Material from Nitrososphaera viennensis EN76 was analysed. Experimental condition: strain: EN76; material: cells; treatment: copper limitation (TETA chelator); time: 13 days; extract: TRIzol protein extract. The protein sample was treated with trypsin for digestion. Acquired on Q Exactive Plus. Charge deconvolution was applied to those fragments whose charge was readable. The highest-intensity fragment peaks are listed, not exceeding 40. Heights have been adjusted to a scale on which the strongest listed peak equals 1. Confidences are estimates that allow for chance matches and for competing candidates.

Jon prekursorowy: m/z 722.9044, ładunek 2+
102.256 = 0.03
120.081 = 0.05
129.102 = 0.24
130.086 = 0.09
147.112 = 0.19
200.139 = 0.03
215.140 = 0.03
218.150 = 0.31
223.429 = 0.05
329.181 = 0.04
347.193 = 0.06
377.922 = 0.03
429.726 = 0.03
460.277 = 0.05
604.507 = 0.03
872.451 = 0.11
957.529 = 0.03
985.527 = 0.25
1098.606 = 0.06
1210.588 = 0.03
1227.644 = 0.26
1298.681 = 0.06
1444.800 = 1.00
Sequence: RSELISEGILEAK
ID confidence: highly likely, 90%
Modifications: none
Elemental formula: C62H109N17O22
Theoretical neutral mass: 1443.7933 Da
Explained intensity: 91%
Backbone bonds with an ion: 5 of 12
Protein's organism: Nitrososphaera viennensis
Neutral mass: 1443.794 Da
Stretches of unproven order: R1-G8
Interpreted peaks:
147.112,y1+
218.150,y2+
347.193,y3+
460.277,y4+
872.451,b8+
985.527,b9+
1098.606,b10+
1227.644,b11+
1298.681,b12+
129.102,y1-H2O+
130.086,y1-NH3+
200.139,y2-H2O+
329.181,y3-H2O+
957.529,a9+
1444.800,p+